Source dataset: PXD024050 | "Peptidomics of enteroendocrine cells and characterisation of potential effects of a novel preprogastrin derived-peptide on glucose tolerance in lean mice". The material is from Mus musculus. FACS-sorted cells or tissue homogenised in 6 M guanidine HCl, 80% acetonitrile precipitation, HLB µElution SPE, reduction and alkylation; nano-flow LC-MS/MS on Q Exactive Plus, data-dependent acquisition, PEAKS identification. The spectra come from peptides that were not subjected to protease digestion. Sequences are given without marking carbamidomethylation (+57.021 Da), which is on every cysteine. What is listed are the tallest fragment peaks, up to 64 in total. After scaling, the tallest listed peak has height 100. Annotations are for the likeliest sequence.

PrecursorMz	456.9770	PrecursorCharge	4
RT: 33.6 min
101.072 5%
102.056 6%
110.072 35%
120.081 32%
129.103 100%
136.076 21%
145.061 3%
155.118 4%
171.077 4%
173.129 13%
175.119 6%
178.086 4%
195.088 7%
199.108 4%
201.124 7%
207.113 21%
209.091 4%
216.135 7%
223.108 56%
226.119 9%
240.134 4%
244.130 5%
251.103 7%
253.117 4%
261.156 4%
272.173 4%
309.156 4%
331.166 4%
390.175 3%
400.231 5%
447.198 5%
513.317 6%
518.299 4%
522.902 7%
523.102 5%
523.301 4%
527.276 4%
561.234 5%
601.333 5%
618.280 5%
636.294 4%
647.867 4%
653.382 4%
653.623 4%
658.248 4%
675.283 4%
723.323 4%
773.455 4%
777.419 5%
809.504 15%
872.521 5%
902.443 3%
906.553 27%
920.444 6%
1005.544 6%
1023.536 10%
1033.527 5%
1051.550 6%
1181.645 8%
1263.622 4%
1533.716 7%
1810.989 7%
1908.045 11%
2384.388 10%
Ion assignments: y2+ 253.12; y3+ 390.18; y4+ 447.20; y5+ 561.23; y6+ 675.28; b2+ 251.10; b6+ 636.29; b7+ 723.32; b10+ 1051.55; y6-NH3+ 658.25; b6-H2O+ 618.28; b9-H2O+ 920.44; b10-H2O+ 1033.53; a2+ 223.11; a10+ 1023.54; immonium H 110.07; immonium F 120.08; immonium Y 136.08
Likeliest peptide: SYDKAASKSIVNNGHSF, probability 0.99
Modifications: none
Elemental formula: C79H121N23O27
Calculated monoisotopic mass: 1823.8802 Da
Share of listed intensity explained: 35%
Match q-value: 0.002
Observed mass: 1823.879 Da
Order not shown by the fragments: S1-Y2, D3-A6, K8-I10, S16-F17